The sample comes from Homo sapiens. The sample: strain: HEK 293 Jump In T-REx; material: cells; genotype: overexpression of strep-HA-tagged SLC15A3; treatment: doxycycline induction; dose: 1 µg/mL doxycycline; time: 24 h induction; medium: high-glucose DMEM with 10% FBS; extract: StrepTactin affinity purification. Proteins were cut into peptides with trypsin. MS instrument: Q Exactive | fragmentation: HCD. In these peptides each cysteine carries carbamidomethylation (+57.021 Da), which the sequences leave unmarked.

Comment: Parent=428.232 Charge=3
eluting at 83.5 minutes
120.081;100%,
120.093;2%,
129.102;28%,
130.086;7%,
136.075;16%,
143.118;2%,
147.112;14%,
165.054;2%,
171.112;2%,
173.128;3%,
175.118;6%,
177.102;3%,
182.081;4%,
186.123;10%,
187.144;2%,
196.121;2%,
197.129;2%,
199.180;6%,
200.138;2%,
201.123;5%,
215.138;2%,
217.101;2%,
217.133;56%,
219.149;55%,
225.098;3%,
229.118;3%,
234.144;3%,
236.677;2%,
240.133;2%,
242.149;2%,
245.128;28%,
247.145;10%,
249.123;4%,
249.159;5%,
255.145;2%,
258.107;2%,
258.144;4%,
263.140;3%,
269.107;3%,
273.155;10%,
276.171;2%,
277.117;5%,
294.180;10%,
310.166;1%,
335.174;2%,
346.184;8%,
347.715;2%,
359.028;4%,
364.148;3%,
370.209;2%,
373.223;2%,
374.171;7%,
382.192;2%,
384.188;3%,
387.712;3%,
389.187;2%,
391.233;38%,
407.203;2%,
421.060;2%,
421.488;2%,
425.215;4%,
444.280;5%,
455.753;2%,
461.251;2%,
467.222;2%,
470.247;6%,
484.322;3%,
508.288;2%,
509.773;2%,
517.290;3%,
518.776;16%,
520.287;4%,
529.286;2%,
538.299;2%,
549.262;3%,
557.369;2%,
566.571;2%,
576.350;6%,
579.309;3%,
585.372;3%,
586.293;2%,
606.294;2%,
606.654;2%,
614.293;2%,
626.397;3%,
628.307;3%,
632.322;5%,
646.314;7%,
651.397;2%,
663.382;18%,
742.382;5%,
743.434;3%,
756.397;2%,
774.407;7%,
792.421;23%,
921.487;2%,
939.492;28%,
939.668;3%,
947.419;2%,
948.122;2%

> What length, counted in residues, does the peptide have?
Its length is 11 residues.

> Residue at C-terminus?
K, lysine.

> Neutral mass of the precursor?
1281.674 Da, obtained as 3 × (m/z − 1.00728).

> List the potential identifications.
VFPFESGKPFK - 99%

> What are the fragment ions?
147.112,y(1)
294.180,y(2)
391.233,y(3)
196.121,y(3) 2+
576.350,y(5)
663.382,y(6)
792.421,y(7)
939.492,y(8)
470.247,y(8) 2+
518.776,y(9) 2+
346.184,y(9) 3+
247.145,b(2)
129.102,y(1)-H2O
130.086,y(1)-NH3
276.171,y(2)-H2O
373.223,y(3)-H2O
774.407,y(7)-H2O
387.712,y(7)-H2O 2+
921.487,y(8)-H2O
509.773,y(9)-H2O 2+
219.149,a(2)
186.123,internal GK
217.133,internal FP-CO
245.128,internal FP
249.123,internal FE-CO
255.145,internal SGK-H2O
273.155,internal SGK
277.117,internal FE
364.148,internal FES
370.209,internal SGKP
374.171,internal PFE
646.314,internal PFESGK
120.081,Imm-F